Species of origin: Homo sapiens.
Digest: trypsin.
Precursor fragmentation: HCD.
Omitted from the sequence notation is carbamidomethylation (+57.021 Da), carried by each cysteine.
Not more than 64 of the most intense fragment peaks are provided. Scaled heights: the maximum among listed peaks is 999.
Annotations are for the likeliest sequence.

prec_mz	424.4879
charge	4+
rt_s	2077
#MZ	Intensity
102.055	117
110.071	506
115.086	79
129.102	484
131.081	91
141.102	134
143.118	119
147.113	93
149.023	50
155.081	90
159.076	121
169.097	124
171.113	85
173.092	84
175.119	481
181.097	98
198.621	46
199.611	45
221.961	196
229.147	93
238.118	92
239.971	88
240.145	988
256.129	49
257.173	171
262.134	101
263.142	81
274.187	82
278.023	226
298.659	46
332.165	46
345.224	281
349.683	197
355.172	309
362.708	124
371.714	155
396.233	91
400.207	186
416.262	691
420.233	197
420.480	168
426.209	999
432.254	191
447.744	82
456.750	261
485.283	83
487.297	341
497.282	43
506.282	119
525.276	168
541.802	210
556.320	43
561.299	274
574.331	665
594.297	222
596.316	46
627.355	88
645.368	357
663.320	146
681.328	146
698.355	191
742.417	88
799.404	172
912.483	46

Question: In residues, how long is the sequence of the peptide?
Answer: 14 residues in total.

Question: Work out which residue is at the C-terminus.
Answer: Arginine, symbol R.

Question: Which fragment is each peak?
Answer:
ion	m/z
y1	175.119
y3	432.254
y4	561.299
y5	698.355
y5++	349.683
y6	799.404
y6++	400.207
y7	912.483
y7++	456.750
y8++	506.282
y9++	541.802
b4	485.283
y5-NH3	681.328
y7-H2O++	447.744
y8-H2O++	497.282
b3-H2O	396.233
b3-H2O++	198.621
b5-NH3	596.316
b5-NH3++	298.659
precursor-NH3++++	420.233
imm E	102.055
imm H	110.071
precursor-NH3++++ isotope	420.480

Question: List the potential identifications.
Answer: RKEAQAVLTHEKER (99%)

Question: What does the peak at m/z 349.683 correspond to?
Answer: The identity of the m/z 349.683 peak is y5++: the last 5 residues (HEKER), charge 2+.

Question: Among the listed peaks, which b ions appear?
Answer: b4.

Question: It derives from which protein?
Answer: Probable E3 ubiquitin-protein ligase TRIML1 (TRIML1, Q8N9V2), residues 150 to 163.